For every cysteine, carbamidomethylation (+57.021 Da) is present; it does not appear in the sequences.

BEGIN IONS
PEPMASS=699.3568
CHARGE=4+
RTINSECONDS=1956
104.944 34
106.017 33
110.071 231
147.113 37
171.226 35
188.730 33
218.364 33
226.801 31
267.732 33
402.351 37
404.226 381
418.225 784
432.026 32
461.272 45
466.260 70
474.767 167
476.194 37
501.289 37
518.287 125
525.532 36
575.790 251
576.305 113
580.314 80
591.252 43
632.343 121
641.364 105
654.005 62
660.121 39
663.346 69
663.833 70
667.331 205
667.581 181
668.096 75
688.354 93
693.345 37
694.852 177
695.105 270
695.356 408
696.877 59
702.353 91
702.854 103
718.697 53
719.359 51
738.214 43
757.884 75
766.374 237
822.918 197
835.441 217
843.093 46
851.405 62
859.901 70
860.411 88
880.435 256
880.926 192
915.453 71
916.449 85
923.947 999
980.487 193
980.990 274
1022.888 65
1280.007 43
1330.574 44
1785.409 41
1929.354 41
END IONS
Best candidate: IRELEGHISDLQEDLDSERAARNK, probability 90%
Mods: none | Calculated monoisotopic mass: 2793.4005 Da | Mass error: -0.9 ppm | Explained intensity: 67% | Source protein: Myosin-11 (MYH11, P35749) | Location: 1113-1136 | Organism: Homo sapiens | Neutral mass: 2793.398 Da | Residues the ladder does not order: I1-E5, G6-H7, E13-D14, L15-D16, S17-N23
Fragment assignments: 110.07 imm(H) | 147.11 y1 | 418.23 b7^2 | 466.26 y8^2 | 474.77 b8^2 | 518.29 b9^2 | 575.79 b10^2 | 580.31 y10^2 | 632.34 b11^2 | 641.36 b5 | 654.01 y17^3 | 693.35 y12-18^2 | 694.85 parent-18^4 | 695.11 parent-17^4 | 695.36 parent-17^4+i | 702.35 y12^2 | 702.85 y12^2+i | 718.70 y19^3 | 766.37 y13^2 | 822.92 y14^2 | 835.44 b7 | 880.44 y15^2 | 915.45 y16-17^2 | 923.95 y16^2 | 980.49 y17^2 | 980.99 y17^2+i

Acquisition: Sample source (organism): Homo sapiens. The protease used was trypsin. Precursor fragmentation: HCD.